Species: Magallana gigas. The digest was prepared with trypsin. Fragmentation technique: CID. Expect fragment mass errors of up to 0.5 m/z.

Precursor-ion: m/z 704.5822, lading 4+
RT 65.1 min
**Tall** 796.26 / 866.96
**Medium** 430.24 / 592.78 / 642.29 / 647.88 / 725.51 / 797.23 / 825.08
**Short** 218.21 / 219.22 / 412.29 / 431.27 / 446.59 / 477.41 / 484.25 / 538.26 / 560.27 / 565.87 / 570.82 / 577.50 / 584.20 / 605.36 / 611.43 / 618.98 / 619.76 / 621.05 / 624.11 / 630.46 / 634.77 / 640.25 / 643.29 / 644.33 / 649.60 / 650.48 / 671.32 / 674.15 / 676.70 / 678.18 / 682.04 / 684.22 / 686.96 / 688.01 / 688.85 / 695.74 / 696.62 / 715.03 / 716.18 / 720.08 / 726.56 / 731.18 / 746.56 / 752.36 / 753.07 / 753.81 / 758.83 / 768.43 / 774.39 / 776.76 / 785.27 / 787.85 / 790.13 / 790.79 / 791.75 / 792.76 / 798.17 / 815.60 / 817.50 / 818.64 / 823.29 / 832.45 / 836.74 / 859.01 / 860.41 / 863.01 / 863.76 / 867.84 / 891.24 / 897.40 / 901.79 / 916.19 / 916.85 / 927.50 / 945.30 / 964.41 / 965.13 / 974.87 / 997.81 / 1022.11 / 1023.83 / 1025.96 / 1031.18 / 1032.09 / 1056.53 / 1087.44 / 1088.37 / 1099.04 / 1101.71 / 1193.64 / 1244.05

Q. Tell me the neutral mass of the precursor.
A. M = (m/z − 1.00728) × 4 = 2814.300 Da.

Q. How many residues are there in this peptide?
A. 24 residues long.

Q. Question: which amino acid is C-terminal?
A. Lysine (K).

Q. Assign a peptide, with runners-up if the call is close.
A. IDDPDDKKPEDWDKPEHIPDPDAK 99%

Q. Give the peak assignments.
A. 218.21 y_2 | 430.24 y_4 | 431.27 y_4 isotope | 538.26 b_5-H2O | 624.11 y_11²⁺ or y_6-H2O | 642.29 y_6 | 643.29 y_6 isotope | 671.32 b_6 | 725.51 b_18³⁺ | 774.39 y_13²⁺ | 796.26 b_20³⁺ | 825.08 y_21³⁺ | 866.96 b_22³⁺ | 927.50 b_8

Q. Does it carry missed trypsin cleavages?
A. 1 missed, following K7.